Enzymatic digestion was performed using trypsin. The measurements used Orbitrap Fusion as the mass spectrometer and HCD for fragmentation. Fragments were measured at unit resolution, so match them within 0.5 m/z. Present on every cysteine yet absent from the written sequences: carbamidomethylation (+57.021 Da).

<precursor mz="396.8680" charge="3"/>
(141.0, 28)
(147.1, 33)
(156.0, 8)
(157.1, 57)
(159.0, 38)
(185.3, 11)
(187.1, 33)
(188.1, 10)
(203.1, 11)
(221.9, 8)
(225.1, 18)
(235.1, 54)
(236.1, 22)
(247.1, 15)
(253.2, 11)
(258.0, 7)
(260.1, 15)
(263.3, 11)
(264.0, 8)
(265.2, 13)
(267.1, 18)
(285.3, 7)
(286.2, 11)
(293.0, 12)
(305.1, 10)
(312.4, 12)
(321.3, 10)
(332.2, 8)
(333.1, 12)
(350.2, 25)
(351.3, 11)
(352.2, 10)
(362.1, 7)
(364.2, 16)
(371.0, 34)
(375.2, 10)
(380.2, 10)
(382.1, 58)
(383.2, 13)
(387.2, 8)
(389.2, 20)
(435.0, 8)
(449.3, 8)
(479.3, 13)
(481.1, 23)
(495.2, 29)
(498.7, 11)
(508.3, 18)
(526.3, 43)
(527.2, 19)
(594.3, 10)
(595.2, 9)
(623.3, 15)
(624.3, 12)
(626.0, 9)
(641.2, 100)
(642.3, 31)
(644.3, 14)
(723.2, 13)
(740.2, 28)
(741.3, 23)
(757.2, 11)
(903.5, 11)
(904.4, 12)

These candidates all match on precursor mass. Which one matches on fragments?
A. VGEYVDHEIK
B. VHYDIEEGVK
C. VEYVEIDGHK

Option A.

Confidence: 0.99
Peak labels:
| m/z | ion |
|---|---|
| 147.1 | y1 |
| 260.1 | y2 |
| 389.2 | y3 |
| 526.3 | y4 |
| 641.2 | y5 |
| 321.3 | y5 2+ |
| 371.0 | y6 2+ |
| 903.5 | y7 |
| 157.1 | b2 |
| 286.2 | b3 |
| 449.3 | b4 |
| 332.2 | b6 2+ |
| 258.0 | a3 |
| 527.2 | y4 isotope |
| 642.3 | y5 isotope |